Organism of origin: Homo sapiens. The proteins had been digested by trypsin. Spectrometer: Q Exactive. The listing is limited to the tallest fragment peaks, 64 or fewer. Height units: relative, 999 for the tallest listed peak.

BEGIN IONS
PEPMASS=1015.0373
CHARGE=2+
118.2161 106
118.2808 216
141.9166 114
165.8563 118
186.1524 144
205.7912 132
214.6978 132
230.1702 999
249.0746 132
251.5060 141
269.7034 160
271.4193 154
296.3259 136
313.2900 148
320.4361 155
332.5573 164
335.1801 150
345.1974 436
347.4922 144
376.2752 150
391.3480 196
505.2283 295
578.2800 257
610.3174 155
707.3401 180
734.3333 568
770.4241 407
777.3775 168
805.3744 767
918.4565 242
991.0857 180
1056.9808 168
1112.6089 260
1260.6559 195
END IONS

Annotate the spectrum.
ion	m/z
y1	376.2752
y5	770.4241
b1	345.1974
b2	505.2283
b4	734.3333
b5	805.3744
b6	918.4565
a3	578.2800
a5	777.3775
intact tag	230.1702

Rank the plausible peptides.
(tmt)-DC(cam)TQAILLDGSYSK(tmt)
How sure: 99%

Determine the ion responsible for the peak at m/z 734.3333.
m/z 734.3333 is labelled b4, which refers to the first 4 residues (DCTQ), charge 1+.